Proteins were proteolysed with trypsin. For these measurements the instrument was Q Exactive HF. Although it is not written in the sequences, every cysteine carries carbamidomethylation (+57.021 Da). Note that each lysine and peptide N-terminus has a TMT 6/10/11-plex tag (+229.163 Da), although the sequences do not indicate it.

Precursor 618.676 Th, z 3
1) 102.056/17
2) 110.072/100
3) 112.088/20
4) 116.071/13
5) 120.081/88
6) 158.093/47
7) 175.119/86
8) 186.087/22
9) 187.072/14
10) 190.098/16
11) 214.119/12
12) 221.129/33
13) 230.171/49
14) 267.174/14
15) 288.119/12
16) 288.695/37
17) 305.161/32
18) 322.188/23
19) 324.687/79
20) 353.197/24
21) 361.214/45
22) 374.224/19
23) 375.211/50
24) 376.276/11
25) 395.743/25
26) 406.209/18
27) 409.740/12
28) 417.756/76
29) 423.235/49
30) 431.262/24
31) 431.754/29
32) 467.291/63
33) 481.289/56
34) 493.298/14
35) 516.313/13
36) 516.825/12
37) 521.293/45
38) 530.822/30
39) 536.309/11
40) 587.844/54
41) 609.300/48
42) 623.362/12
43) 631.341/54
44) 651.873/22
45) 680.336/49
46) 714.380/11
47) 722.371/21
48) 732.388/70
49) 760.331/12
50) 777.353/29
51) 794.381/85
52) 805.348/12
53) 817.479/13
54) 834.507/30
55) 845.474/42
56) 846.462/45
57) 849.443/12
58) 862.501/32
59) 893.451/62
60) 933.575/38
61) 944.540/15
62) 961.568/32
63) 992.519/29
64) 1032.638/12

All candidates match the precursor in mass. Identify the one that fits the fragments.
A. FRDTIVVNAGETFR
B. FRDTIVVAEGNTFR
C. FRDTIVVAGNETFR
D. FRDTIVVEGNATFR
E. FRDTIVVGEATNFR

A. For the b and y ions, the match counts are 19 for A, 14 for B, 15 for C, 14 for D and 13 for E.

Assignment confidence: 99%
Peak annotations:
102.056	imm. E
112.088	imm. R-NH3
120.081	imm. F
158.093	y1-NH3
175.119	y1
186.087	internal-NA
187.072	internal-GE
214.119	internal-VN
230.171	intact tag
267.174	b2++
288.119	internal-GET
305.161	y2-NH3
322.188	y2
324.687	b3++
375.211	b4++
406.209	y3-NH3
423.235	y3
431.754	b5++
481.289	b6++
516.313	b2-NH3
530.822	b7++
587.844	b8++
609.300	y5
623.362	b9++
631.341	b3-NH3
651.873	b10++
680.336	y6
732.388	b4-NH3
777.353	y7-NH3
794.381	y7
834.507	a5
845.474	b5-NH3
862.501	b5
893.451	y8
933.575	a6
944.540	b6-NH3
961.568	b6
992.519	y9